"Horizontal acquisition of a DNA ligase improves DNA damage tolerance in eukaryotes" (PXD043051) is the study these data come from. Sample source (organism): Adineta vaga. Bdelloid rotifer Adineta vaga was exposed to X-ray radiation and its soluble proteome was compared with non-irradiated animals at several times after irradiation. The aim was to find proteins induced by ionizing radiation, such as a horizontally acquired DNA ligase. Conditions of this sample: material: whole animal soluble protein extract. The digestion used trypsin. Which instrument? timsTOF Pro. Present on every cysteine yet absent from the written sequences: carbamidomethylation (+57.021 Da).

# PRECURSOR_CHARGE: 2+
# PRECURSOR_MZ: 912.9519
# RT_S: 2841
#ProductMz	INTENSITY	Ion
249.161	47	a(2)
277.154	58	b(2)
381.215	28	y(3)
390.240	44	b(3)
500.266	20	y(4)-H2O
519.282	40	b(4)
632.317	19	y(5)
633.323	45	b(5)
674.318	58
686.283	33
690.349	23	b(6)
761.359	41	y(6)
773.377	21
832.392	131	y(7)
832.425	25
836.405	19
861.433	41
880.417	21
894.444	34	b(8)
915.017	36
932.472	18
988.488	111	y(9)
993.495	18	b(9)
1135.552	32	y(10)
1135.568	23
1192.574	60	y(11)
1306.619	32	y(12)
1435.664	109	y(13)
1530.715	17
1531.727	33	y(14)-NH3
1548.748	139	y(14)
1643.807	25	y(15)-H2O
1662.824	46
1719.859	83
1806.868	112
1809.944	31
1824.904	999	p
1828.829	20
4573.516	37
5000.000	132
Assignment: YIIENGFGVAENHYAK
Match confidence: 99%
Modified residues: none
Molecular formula: C84H121N21O25
Cleavages seen: 11 of 15
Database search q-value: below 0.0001
Measured neutral mass: 1823.889 Da